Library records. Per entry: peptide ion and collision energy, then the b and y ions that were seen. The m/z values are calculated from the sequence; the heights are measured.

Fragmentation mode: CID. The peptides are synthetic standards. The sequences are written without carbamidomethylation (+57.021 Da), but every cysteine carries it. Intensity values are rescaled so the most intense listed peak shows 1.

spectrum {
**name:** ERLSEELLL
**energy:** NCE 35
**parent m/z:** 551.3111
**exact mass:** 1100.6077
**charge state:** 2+
245.186,0.07 [y2]
286.151,0.01 [b2]
358.270,0.01 [y3]
372.680,0.01 [b6 2+]
399.235,0.01 [b3]
429.222,0.19 [b7 2+]
485.764,1.00 [b8 2+]
487.313,0.02 [y4]
615.310,0.02 [b5]
616.355,0.01 [y5]
703.387,0.01 [y6]
744.352,0.03 [b6]
816.471,0.01 [y7]
857.436,0.29 [b7]
970.520,0.13 [b8]
972.572,0.01 [y8]
}

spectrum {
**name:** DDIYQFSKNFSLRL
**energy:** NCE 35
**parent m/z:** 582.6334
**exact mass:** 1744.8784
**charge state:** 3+
201.147,0.02 [y3 2+]
231.061,0.10 [b2]
288.203,0.04 [y2]
318.197,0.02 [y5 2+]
344.145,0.16 [b3]
375.219,0.03 [y6 2+]
401.287,0.25 [y3]
439.266,0.06 [y7 2+]
482.782,0.07 [y8 2+]
488.319,0.67 [y4]
499.235,0.11 [b8 2+]
507.209,0.11 [b4]
556.256,0.37 [b9 2+]
556.317,0.37 [y9 2+]
620.346,0.23 [y10 2+]
629.791,0.43 [b10 2+]
635.267,0.20 [b5]
635.388,0.20 [y5]
673.307,0.29 [b11 2+]
701.878,1.00 [y11 2+]
729.849,0.02 [b12 2+]
749.430,0.39 [y6]
758.420,0.57 [y12 2+]
782.336,0.06 [b6]
807.899,0.35 [b13 2+]
869.368,0.06 [b7]
877.525,0.01 [y7]
964.557,0.01 [y8]
997.463,0.04 [b8]
1111.505,0.08 [b9]
1111.626,0.08 [y9]
1258.574,0.01 [b10]
1345.606,0.01 [b11]
}

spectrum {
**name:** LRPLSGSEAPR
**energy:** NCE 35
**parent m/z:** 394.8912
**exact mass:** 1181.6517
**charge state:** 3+
136.589,0.02 [y2 2+]
172.108,0.01 [y3 2+]
175.119,0.04 [y1]
184.126,0.01 [b3 2+]
236.629,0.09 [y4 2+]
240.668,0.03 [b4 2+]
270.192,0.23 [b2]
272.172,0.30 [y2]
280.145,0.28 [y5 2+]
284.184,0.18 [b5 2+]
308.656,0.33 [y6 2+]
312.695,0.19 [b6 2+]
343.209,1.00 [y3]
352.172,0.11 [y7 2+]
356.211,0.85 [b7 2+]
367.245,0.03 [b3]
420.732,0.59 [b8 2+]
456.251,0.41 [b9 2+]
457.241,0.28 [y9 2+]
472.251,0.53 [y4]
480.329,0.17 [b4]
504.777,0.03 [b10 2+]
535.291,0.01 [y10 2+]
559.283,0.11 [y5]
567.361,0.37 [b5]
616.305,0.08 [y6]
624.383,0.21 [b6]
703.337,0.02 [y7]
711.415,0.06 [b7]
840.457,0.01 [b8]
913.474,0.01 [y9]
}

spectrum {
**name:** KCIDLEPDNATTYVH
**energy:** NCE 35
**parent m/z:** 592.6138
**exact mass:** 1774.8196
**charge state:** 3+
255.145,0.01 [y2]
259.126,0.01 [b4 2+]
260.132,0.01 [y4 2+]
289.133,0.01 [b2]
310.656,0.01 [y5 2+]
346.174,0.01 [y6 2+]
380.189,0.07 [b6 2+]
402.217,0.03 [b3]
403.196,0.04 [y7 2+]
418.208,0.06 [y3]
428.715,0.01 [b7 2+]
460.709,0.01 [y8 2+]
486.229,0.02 [b8 2+]
509.235,1.00 [y9 2+]
517.244,0.04 [b4]
519.256,0.14 [y4]
543.250,0.09 [b9 2+]
573.757,0.12 [y10 2+]
578.769,0.36 [b10 2+]
620.304,0.43 [y5]
629.293,0.10 [b11 2+]
630.299,0.15 [y11 2+]
630.328,0.15 [b5]
679.816,0.06 [b12 2+]
687.812,0.01 [y12 2+]
691.341,0.08 [y6]
744.354,0.01 [y13 2+]
759.371,0.93 [b6]
761.348,0.08 [b13 2+]
805.384,0.05 [y7]
810.882,0.04 [b14 2+]
856.423,0.01 [b7]
920.411,0.02 [y8]
971.450,0.05 [b8]
1017.464,0.08 [y9]
1085.493,0.01 [b9]
1156.530,0.01 [b10]
1257.578,0.01 [b11]
}

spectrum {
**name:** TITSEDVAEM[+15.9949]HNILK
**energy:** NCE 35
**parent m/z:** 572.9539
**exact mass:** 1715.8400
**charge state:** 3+
187.144,0.08 [y3 2+]
215.139,0.05 [b2]
244.166,0.01 [y4 2+]
260.197,0.01 [y2]
312.695,0.01 [y5 2+]
316.187,0.01 [b3]
373.281,0.01 [y3]
386.213,0.01 [y6 2+]
403.219,0.01 [b4]
450.734,0.01 [y7 2+]
486.253,0.01 [y8 2+]
487.324,0.01 [y4]
532.261,0.01 [b5]
535.787,0.02 [y9 2+]
593.300,0.01 [y10 2+]
615.769,0.01 [b11 2+]
624.383,0.01 [y5]
647.288,0.01 [b6]
657.822,0.02 [y11 2+]
701.338,0.05 [y12 2+]
746.357,0.01 [b7]
751.861,1.00 [y13 2+]
771.418,0.01 [y6]
785.875,0.01 [b14 2+]
900.461,0.01 [y7]
946.436,0.01 [b9]
971.498,0.01 [y8]
1070.566,0.01 [y9]
}

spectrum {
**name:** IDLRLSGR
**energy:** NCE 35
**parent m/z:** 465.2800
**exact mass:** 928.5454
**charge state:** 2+
175.119,0.01 [y1]
216.632,0.01 [y4 2+]
229.118,0.01 [b2]
232.140,0.01 [y2]
294.682,0.01 [y5 2+]
306.197,0.01 [b5 2+]
319.172,0.01 [y3]
349.713,0.01 [b6 2+]
351.224,1.00 [y6 2+]
378.224,0.01 [b7 2+]
408.738,0.01 [y7 2+]
432.257,0.02 [y4]
498.303,0.01 [b4]
588.358,0.01 [y5]
611.388,0.01 [b5]
698.420,0.01 [b6]
701.442,0.01 [y6]
755.441,0.01 [b7]
816.469,0.01 [y7]
}

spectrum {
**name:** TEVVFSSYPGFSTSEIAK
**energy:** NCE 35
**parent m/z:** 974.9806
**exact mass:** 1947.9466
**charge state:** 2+
330.166,0.03 [b3]
331.234,0.01 [y3]
429.234,0.03 [b4]
460.277,0.01 [y4]
470.243,0.01 [y9 2+]
547.309,0.01 [y5]
576.303,0.03 [b5]
600.301,0.01 [y11 2+]
648.356,0.02 [y6]
663.335,0.02 [b6]
687.333,0.01 [y13 2+]
735.388,0.08 [y7]
750.367,0.03 [b7]
760.867,0.02 [y14 2+]
810.401,0.03 [y15 2+]
859.935,0.03 [y16 2+]
882.457,0.03 [y8]
913.430,0.18 [b8]
924.457,0.01 [y17 2+]
939.478,0.04 [y9]
1010.483,0.01 [b9]
1036.531,1.00 [y10]
1067.504,0.01 [b10]
1199.594,0.18 [y11]
1214.573,0.02 [b11]
1286.626,0.11 [y12]
1301.605,0.01 [b12]
1373.658,0.14 [y13]
1402.652,0.01 [b13]
1489.685,0.01 [b14]
1520.727,0.09 [y14]
1618.727,0.01 [b15]
1619.795,0.02 [y15]
1718.864,0.01 [y16]
1731.811,0.02 [b16]
1802.848,0.01 [b17]
}

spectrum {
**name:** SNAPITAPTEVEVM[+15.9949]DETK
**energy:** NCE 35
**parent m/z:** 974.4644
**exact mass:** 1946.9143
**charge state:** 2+
273.119,0.01 [b3]
370.172,0.01 [b4]
377.203,0.01 [y3]
483.256,0.03 [b5]
492.230,0.02 [y4]
548.247,0.01 [y9 2+]
584.304,0.03 [b6]
639.265,0.09 [y5]
647.298,0.01 [y11 2+]
655.341,0.19 [b7]
682.816,0.01 [y12 2+]
733.340,0.01 [y13 2+]
738.334,0.04 [y6]
752.394,0.01 [b8]
789.882,0.01 [y14 2+]
838.408,0.81 [y15 2+]
853.441,0.01 [b9]
867.376,0.08 [y7]
873.927,0.25 [y16 2+]
930.948,0.01 [y17 2+]
966.445,0.04 [y8]
982.484,0.01 [b10]
1081.552,0.04 [b11]
1095.487,0.02 [y9]
1196.535,0.02 [y10]
1210.595,0.02 [b12]
1293.588,1.00 [y11]
1309.663,0.03 [b13]
1364.625,0.20 [y12]
1456.699,0.01 [b14]
1465.673,0.19 [y13]
1571.726,0.01 [b15]
1578.757,0.01 [y14]
1675.809,0.03 [y15]
1700.768,0.01 [b16]
1746.847,0.01 [y16]
1801.816,0.01 [b17]
}

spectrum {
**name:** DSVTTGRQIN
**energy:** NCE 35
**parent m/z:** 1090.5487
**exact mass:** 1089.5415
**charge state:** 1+
374.203,0.01 [y3]
403.182,0.01 [b4]
504.230,0.01 [b5]
530.305,0.01 [y4]
561.251,0.01 [b6]
587.326,0.01 [y5]
688.374,0.01 [y6]
717.353,0.10 [b7]
789.421,0.01 [y7]
845.411,0.08 [b8]
888.490,0.01 [y8]
958.495,0.80 [b9]
975.522,1.00 [y9]
}

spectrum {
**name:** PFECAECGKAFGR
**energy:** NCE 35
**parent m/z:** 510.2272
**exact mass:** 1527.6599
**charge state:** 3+
175.119,0.02 [y1]
190.108,0.01 [y3 2+]
232.140,0.02 [y2]
245.128,0.12 [b2]
289.674,0.01 [y5 2+]
318.185,0.01 [y6 2+]
374.171,0.06 [b3]
379.209,0.06 [y3]
398.200,0.13 [y7 2+]
450.246,0.14 [y4]
462.721,0.04 [y8 2+]
498.240,0.21 [y9 2+]
534.202,0.03 [b4]
540.218,0.01 [b9 2+]
575.736,0.01 [b10 2+]
578.255,0.26 [y10 2+]
578.341,0.26 [y5]
605.239,0.03 [b5]
635.362,0.16 [y6]
642.777,1.00 [y11 2+]
649.271,0.01 [b11 2+]
716.311,0.80 [y12 2+]
734.281,0.04 [b6]
795.393,0.04 [y7]
894.312,0.01 [b7]
924.436,0.02 [y8]
951.333,0.01 [b8]
995.473,0.01 [y9]
1079.428,0.01 [b9]
1150.466,0.01 [b10]
1155.503,0.01 [y10]
}

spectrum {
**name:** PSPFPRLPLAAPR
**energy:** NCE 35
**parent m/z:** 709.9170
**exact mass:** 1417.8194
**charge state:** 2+
272.172,0.08 [y2]
282.145,0.02 [b3]
343.209,0.09 [y3]
369.237,0.01 [y7 2+]
398.229,0.01 [b7 2+]
414.246,0.04 [y4]
429.213,0.05 [b4]
446.756,0.04 [b8 2+]
447.288,0.04 [y8 2+]
495.814,0.18 [y9 2+]
503.298,0.05 [b9 2+]
526.266,0.03 [b5]
527.330,0.06 [y5]
569.348,0.02 [y10 2+]
574.335,0.12 [b11 2+]
617.875,0.42 [y11 2+]
624.383,0.33 [y6]
661.391,0.19 [y12 2+]
682.367,1.00 [b6]
737.467,0.26 [y7]
795.451,0.06 [b7]
892.504,0.06 [b8]
893.568,0.03 [y8]
990.621,0.09 [y9]
1005.588,0.06 [b9]
1076.625,0.13 [b10]
1137.689,0.01 [y10]
1147.662,0.39 [b11]
1234.742,0.01 [y11]
1244.715,0.11 [b12]
1321.774,0.01 [y12]
}

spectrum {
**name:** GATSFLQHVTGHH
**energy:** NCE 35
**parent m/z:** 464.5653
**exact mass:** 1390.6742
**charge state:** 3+
147.071,0.01 [y2 2+]
156.077,0.07 [y1]
226.106,0.01 [y4 2+]
230.114,0.08 [b3]
275.640,0.02 [y5 2+]
293.136,0.01 [y2]
317.146,0.04 [b4]
344.170,0.12 [y6 2+]
350.157,0.07 [y3]
408.199,0.17 [y7 2+]
451.205,0.17 [y4]
464.741,0.05 [y8 2+]
471.246,0.01 [b9 2+]
521.769,0.06 [b10 2+]
538.275,0.55 [y9 2+]
550.273,0.07 [y5]
550.280,0.07 [b11 2+]
577.298,0.03 [b6]
581.791,0.67 [y10 2+]
618.810,0.12 [b12 2+]
632.315,1.00 [y11 2+]
667.834,0.01 [y12 2+]
687.332,0.07 [y6]
705.357,0.01 [b7]
815.391,0.01 [y7]
842.416,0.01 [b8]
1075.543,0.01 [y9]
}

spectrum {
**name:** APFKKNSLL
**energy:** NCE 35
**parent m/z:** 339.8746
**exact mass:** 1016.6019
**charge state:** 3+
132.102,0.09 [y1]
169.097,0.05 [b2]
222.634,0.01 [b4 2+]
245.186,0.01 [y2]
316.166,0.78 [b3]
332.218,0.01 [y3]
343.703,0.01 [b6 2+]
351.729,0.01 [y6 2+]
387.219,0.01 [b7 2+]
425.263,0.38 [y7 2+]
443.761,0.31 [b8 2+]
444.261,0.15 [b4]
446.261,0.01 [y4]
473.790,1.00 [y8 2+]
572.355,0.01 [b5]
574.356,0.01 [y5]
686.398,0.01 [b6]
702.451,0.01 [y6]
}